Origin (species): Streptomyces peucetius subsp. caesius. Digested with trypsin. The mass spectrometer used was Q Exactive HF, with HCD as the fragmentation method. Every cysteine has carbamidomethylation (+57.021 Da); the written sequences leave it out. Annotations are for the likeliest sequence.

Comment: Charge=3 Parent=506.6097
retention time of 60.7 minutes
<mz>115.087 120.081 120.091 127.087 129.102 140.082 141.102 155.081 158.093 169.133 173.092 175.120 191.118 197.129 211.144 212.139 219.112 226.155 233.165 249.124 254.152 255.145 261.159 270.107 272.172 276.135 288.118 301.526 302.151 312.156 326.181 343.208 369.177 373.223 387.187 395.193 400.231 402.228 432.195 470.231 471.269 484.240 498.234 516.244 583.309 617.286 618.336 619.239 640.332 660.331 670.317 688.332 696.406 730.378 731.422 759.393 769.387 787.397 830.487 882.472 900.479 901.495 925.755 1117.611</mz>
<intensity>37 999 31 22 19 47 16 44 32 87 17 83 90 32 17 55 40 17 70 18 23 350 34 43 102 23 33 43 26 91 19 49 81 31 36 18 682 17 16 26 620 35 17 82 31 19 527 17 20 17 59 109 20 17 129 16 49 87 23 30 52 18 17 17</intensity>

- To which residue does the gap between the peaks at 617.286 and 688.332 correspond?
  The difference is 71.046, which corresponds to alanine (A), residue mass 71.037.

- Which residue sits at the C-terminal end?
  R, that is, arginine.

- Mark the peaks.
  120.081 [imm(F)], 127.087 [internal-GP-28], 155.081 [internal-GP], 158.093 [y_1-17], 169.133 [internal-PV-28], 173.092 [internal-TA], 175.120 [y_1], 191.118 [internal-FA-28], 197.129 [internal-PV], 219.112 [internal-FA], 233.165 [internal-LF-28], 254.152 [internal-GPV], 255.145 [y_2-17], 261.159 [internal-LF], 270.107 [internal-DTA-18], 272.172 [y_2], 276.135 [internal-FAG], 288.118 [internal-DTA], 302.151 [b_3], 312.156 [internal-PVD], 326.181 [y_3-17], 343.208 [y_3], 369.177 [internal-GPVD], 387.187 [internal-VDTA], 400.231 [y_4], 471.269 [y_5], 484.240 [internal-PVDTA], 498.234 [b_5-18], 516.244 [b_5], 583.309 [internal-PVDTAV], 617.286 [b_6], 618.336 [y_6], 670.317 [b_7-18], 688.332 [b_7], 731.422 [y_7], 769.387 [b_8-18], 787.397 [b_8], 830.487 [y_8], 882.472 [b_9-18], 900.479 [b_9], 1117.611 [y_11]

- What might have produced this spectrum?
  FGPVDTAVLFAGAPR
Assignment confidence: 0.99
Other candidates: nothing close

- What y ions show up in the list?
  y1, y2, y3, y4, y5, y6, y7, y8 and y11.

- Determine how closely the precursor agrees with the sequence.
  The m/z should be 506.6085 in theory, so the error is +2.3 ppm.